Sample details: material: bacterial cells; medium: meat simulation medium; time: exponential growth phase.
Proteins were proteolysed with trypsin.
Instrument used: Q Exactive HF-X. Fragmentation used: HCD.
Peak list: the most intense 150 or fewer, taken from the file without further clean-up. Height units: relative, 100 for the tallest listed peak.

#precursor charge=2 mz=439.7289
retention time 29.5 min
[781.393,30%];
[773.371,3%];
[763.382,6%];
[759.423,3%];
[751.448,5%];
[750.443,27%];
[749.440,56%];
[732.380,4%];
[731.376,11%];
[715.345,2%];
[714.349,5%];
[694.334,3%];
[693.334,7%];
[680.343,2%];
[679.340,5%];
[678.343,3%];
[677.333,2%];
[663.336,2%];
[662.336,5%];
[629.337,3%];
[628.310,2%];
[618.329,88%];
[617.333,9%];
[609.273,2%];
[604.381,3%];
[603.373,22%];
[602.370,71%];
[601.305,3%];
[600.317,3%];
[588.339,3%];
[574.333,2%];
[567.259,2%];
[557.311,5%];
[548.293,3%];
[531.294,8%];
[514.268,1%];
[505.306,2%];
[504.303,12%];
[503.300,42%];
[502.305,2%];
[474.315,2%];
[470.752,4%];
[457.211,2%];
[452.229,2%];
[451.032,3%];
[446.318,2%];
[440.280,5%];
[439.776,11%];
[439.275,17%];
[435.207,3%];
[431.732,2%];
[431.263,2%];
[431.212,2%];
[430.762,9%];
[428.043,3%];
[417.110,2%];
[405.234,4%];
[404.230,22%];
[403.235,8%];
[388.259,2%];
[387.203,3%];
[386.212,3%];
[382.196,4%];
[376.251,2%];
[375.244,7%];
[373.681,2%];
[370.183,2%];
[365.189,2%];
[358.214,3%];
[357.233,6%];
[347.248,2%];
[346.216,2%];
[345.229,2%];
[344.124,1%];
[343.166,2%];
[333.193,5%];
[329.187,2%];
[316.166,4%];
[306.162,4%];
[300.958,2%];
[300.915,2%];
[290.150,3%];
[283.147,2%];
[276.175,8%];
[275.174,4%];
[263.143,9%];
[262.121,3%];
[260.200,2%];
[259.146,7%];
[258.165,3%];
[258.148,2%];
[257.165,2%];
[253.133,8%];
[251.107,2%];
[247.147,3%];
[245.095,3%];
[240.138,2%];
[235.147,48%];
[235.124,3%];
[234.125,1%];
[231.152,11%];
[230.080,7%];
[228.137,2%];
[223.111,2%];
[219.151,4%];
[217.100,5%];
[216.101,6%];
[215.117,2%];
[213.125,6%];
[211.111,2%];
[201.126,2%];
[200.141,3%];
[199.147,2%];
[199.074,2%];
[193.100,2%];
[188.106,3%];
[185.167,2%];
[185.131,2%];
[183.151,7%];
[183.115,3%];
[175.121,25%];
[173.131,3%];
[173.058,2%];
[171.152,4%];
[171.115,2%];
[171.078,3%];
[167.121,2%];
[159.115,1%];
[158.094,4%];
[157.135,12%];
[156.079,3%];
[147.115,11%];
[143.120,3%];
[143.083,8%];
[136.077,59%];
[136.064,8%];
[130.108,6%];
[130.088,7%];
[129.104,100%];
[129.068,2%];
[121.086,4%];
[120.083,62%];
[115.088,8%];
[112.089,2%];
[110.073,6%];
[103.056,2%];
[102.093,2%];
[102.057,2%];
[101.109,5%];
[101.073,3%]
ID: FNDNLQK, probability 90%
Monoisotopic mass: 877.4294 Da
Precursor mass error: +15.8 ppm
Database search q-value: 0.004
Source protein: Hydrolase (KII88_04480, A0AB35FYV2)
Protein positions: 49-55
Taxon: Leuconostoc gelidum
Neutral mass: 877.443 Da
Residues whose order the peaks leave open: none
Labelled peaks:
101.073  imm(Q)
101.109  imm(K)
120.083  imm(F)
121.086  imm(F) isotope
129.104  y1-H2O
130.088  y1-NH3
130.108  y1-H2O isotope
147.115  y1
234.125  a2
245.095  b2-NH3
257.165  y2-H2O
258.148  y2-NH3
262.121  b2
275.174  y2
388.259  y3
431.212  parent-NH3²⁺
502.305  y4
617.333  y5
714.349  y6-NH3
731.376  y6
732.380  y6 isotope
Looks chimeric with: KFVVATGR (2+, m/z 439.27): y1 175.121, b2 276.175, y3 333.193, b3 375.244, y4 404.230, b4 474.315, y5 503.300, y6 602.370, y7 749.440